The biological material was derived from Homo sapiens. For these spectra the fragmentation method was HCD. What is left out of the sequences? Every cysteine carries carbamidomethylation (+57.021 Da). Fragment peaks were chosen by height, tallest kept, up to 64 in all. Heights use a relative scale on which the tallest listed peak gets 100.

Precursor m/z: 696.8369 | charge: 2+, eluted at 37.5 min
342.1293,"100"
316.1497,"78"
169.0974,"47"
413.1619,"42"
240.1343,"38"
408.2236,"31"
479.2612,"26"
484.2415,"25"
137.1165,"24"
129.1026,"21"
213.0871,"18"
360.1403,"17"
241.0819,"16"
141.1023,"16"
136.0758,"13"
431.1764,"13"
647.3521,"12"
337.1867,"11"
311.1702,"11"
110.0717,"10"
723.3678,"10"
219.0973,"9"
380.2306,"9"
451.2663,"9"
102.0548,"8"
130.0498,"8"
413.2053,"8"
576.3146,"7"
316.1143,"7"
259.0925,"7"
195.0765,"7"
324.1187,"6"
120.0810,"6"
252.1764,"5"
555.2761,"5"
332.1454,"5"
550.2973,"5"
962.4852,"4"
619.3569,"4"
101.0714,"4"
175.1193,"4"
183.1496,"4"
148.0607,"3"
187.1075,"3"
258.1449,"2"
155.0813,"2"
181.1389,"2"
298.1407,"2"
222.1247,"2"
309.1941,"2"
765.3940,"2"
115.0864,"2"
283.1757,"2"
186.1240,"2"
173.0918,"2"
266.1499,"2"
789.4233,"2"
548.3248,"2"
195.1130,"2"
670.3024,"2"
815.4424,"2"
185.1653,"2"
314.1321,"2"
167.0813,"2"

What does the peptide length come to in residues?
It has 15 residues.

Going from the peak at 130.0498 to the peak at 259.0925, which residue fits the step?
Here the gap is 129.0427, a match for glutamate (E) with its residue mass of 129.0426.

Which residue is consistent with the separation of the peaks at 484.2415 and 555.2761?
Observed difference: 71.0346. Matching residue: alanine (A). Residue mass: 71.0371.

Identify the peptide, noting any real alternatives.
[Acetyl]-SETAPAAPAAPAPAE
Confidence: 0.99

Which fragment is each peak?
102.0548 → a1
130.0498 → b1
141.1023 → int(AP-28)
148.0607 → y1
155.0813 → int(TA-18)
169.0974 → int(AP)
173.0918 → int(TA)
219.0973 → y2
240.1343 → int(APA)
241.0819 → b2-18
259.0925 → b2
266.1499 → int(PAP)
298.1407 → y3-18
311.1702 → int(APAA)
316.1497 → y3
332.1454 → a3
337.1867 → int(PAAP)
342.1293 → b3-18
360.1403 → b3
408.2236 → int(PAAPA)
413.1619 → b4-18
431.1764 → b4
479.2612 → int(PAAPAA)
484.2415 → y5
555.2761 → y6
670.3024 → b7
723.3678 → y8
962.4852 → y11

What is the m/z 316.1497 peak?
That peak, m/z 316.1497, is y3: the last 3 residues (PAE), charge 1+.